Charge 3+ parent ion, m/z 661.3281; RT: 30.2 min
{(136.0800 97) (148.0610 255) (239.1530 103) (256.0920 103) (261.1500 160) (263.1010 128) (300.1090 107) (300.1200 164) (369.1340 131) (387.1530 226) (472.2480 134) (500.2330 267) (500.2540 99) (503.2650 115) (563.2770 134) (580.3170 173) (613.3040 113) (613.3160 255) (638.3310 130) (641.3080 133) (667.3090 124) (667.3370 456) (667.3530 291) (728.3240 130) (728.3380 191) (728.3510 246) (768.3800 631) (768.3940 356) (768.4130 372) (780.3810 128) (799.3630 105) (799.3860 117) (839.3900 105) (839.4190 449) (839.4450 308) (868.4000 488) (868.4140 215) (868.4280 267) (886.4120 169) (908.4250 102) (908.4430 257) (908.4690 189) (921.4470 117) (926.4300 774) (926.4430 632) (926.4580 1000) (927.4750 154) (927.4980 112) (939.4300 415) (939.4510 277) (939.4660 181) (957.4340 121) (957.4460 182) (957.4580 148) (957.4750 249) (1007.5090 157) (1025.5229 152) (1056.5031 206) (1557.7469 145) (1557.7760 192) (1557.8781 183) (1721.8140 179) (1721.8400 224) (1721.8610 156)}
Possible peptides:
- SPSDLLDASAVSATSRYIE, 0.99
PTMs: none
Theoretical neutral mass: 1980.9640 Da
Error: -0.8 ppm
Intensity explained: 44%
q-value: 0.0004
From protein: Syntaxin-10 (STX10, O60499)
Position in protein: 132-150
Protein's organism: Homo sapiens
Stretches of unproven order: S1-D4, R16-Y17
Fragment ions: [(148.0610, "y1"), (300.1200, "int. PSD"), (369.1340, "b4-H2O"), (387.1530, "b4"), (500.2330, "b5"), (563.2770, "y4-NH3"), (580.3170, "y4"), (613.3160, "b6"), (667.3370, "y5"), (728.3510, "b7"), (768.3940, "y6"), (799.3860, "b8"), (839.4190, "y7"), (868.4000, "b9-H2O"), (886.4120, "b9"), (908.4430, "y8-H2O"), (926.4580, "y8"), (939.4510, "b10-H2O"), (939.4660, "y18-NH3(2+)"), (957.4580, "b10"), (1007.5090, "y9-H2O"), (1025.5229, "y9"), (1056.5031, "b11"), (1721.8400, "b17")]

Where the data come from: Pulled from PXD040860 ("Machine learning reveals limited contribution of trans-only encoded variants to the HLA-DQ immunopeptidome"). Sample origin: Homo sapiens. Conditions of this sample: run type: fraction series; strain: IHW09090; material: HLA-homozygous B lymphoblastoid cells; medium: RPMI with 15% fetal bovine serum and sodium pyruvate; extract: HLA-DQ-bound peptides (SPVL3 antibody affinity eluate); fraction: RP-HPLC fraction 23. Data were acquired on peptides that had not been treated with a protease. The spectra were recorded on TripleTOF 5600.